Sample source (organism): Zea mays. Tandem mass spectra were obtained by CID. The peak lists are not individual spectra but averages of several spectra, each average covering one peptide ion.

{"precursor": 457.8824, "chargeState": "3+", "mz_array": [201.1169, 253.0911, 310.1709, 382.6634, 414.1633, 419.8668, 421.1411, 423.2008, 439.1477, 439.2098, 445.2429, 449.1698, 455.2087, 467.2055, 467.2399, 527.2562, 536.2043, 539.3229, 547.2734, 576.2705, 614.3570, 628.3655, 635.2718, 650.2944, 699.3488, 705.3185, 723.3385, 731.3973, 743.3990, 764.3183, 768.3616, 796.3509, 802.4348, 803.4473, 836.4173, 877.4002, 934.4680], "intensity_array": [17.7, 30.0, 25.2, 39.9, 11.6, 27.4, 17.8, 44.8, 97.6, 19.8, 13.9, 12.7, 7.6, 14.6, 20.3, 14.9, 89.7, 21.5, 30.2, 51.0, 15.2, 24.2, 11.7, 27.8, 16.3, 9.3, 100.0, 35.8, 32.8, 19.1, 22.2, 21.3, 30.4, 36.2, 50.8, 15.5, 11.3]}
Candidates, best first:
1. DHADPLFHEYK, 0.99
Modifications: none
Elemental formula: C63H86N16O19
Calculated mass: 1370.6255 Da
Order taken from the database: D1-H2, A3-D4, Y10-K11
Interpreted peaks: b2 (253.0911), y2 (310.1709), b4-H2O (421.1411), b4 (439.1477), y3 (439.2098), b8++ (467.2055), y7++ (467.2399), internal LFHE (527.2562), b5 (536.2043), y4 (576.2705), y5-H2O (705.3185), y5 (723.3385), a7 (768.3616), b7 (796.3509), y6 (836.4173)